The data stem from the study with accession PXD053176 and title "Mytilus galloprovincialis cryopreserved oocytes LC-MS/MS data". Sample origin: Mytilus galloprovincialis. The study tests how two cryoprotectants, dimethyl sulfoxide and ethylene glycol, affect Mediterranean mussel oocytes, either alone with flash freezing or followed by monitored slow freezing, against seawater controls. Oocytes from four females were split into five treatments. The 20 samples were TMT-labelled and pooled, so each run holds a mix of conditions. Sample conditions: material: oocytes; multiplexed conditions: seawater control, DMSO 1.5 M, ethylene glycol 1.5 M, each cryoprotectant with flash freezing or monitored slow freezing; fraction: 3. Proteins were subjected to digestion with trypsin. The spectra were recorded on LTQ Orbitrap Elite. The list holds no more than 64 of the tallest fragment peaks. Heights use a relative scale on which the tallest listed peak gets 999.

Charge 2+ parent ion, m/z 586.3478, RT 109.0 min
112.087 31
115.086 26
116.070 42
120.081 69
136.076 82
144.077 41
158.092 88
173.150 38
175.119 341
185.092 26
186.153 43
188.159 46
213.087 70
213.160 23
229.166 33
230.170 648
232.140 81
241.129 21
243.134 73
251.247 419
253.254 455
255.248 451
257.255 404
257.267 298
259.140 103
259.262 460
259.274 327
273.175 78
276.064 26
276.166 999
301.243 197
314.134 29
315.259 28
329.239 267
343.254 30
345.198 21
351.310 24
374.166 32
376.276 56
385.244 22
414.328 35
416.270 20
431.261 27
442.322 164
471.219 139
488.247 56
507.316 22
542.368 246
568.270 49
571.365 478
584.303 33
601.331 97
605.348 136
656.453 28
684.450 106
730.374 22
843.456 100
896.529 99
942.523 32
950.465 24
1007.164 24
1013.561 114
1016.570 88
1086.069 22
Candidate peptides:
1. [TMT6plex]-VIELPDTR, 0.40
2. [TMT6plex]-VIEPLDTR, 0.35
Two adjacent residues could be the other way round.
Assignments, taking the likeliest candidate: 276.166: y2; 230.170: tag ion; 571.365: b3; 175.119: y1; 329.239: b1; 301.243: a1; 442.322: b2; 471.219: y4-NH3; 684.450: b4; 259.140: y2-NH3; 843.456: y7; 896.529: b6; 601.331: y5; 158.092: y1-NH3; 488.247: y4; 414.328: a2; 584.303: y5-NH3; 374.166: y3-NH3; 112.087: Imm-R-NH3; 314.134: internal-PDT; 656.453: a4; 730.374: y6